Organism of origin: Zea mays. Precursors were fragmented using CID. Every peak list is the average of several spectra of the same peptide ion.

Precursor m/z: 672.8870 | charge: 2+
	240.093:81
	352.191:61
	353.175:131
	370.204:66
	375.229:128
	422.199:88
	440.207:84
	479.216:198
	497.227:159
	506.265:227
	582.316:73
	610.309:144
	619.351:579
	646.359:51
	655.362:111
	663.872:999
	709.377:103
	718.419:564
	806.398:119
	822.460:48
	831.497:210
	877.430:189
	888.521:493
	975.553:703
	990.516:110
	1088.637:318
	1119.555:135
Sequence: QQLSGLVLMSLR
Certainty: 0.99
Modified residues: none
Molecular formula: C58H105N17O17S
Theoretical neutral mass: 1343.7595 Da
Explained intensity: 83%
Marked peaks:
b2-NH3+: 240.093
b3-H2O+: 352.191
b3-NH3+: 353.175
b3+: 370.204
y3+: 375.229
b4-NH3+: 440.207
b5-NH3+: 497.227
y4+: 506.265
b6-NH3+: 610.309
y5+: 619.351
parent-H2O++: 663.872
b7-NH3+: 709.377
y6+: 718.419
b8-NH3+: 822.460
y7+: 831.497
y8+: 888.521
y9+: 975.553
y10+: 1088.637